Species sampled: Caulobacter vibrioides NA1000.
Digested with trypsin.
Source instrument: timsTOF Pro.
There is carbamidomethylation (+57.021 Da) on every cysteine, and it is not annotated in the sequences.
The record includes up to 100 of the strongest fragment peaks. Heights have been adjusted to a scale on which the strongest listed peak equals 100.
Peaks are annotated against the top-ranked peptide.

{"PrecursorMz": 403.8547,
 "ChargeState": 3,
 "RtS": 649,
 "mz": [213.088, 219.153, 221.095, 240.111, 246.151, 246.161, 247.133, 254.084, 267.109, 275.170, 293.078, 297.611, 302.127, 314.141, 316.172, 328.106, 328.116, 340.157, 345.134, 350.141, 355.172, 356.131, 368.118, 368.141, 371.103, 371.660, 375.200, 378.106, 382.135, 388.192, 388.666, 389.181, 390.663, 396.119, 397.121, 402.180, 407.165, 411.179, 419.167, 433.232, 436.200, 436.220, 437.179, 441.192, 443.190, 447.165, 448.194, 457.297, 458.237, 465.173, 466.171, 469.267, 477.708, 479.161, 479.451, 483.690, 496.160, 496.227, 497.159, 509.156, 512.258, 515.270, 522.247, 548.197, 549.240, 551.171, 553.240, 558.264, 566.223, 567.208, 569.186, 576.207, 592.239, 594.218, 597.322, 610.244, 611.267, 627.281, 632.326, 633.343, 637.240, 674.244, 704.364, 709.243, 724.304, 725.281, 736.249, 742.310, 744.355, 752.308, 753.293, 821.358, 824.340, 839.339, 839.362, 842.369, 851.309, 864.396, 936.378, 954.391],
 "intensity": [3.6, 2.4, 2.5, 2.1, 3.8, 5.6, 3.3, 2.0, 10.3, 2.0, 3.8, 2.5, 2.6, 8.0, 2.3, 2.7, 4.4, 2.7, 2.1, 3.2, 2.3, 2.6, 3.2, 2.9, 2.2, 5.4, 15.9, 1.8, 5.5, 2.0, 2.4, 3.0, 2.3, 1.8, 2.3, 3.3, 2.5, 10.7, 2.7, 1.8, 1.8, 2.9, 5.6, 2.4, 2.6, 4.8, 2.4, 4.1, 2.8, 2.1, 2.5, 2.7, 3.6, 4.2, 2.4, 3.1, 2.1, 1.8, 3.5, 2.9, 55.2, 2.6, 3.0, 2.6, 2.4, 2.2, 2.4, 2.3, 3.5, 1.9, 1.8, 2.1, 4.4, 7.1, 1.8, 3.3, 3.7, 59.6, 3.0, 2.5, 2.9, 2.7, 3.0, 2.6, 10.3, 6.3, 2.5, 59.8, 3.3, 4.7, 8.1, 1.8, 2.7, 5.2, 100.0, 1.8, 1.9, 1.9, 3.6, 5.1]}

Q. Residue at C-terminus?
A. Arginine, symbol R.

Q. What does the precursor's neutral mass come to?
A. Evaluating 3 × (m/z − 1.00728) gives 1208.542 Da.

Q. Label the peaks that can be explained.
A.
- internal-DP, 213.088
- y2, 246.151
- internal-HE, 267.109
- y5 2+, 314.141
- internal-DPD, 328.116
- internal-DDH, 368.118
- y6 2+, 371.660
- y3, 375.200
- internal-DHE, 382.135
- y7-H2O 2+, 411.179
- internal-PDDH, 465.173
- y8 2+, 477.708
- internal-DDHE, 497.159
- y4, 512.258
- internal-PDDHE, 594.218
- y5, 627.281
- y6-H2O, 724.304
- y6-NH3, 725.281
- y6, 742.310
- y7-H2O, 821.358
- y7, 839.362
- y8-H2O, 936.378
- y8, 954.391

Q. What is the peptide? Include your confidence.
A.
- LAADPDDHEAR [99%]

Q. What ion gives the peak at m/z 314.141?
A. m/z 314.141 = y5 2+; the last 5 residues (DHEAR), charge 2+.

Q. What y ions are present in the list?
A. y2, y3, y4, y5, y6, y7 and y8.

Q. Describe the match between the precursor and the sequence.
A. Referenced to the computed m/z of 403.8547, the error is +0.1 ppm.

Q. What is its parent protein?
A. Thioredoxin (CCNA_00109, A0A0H3C5Z7), residues 223 to 233.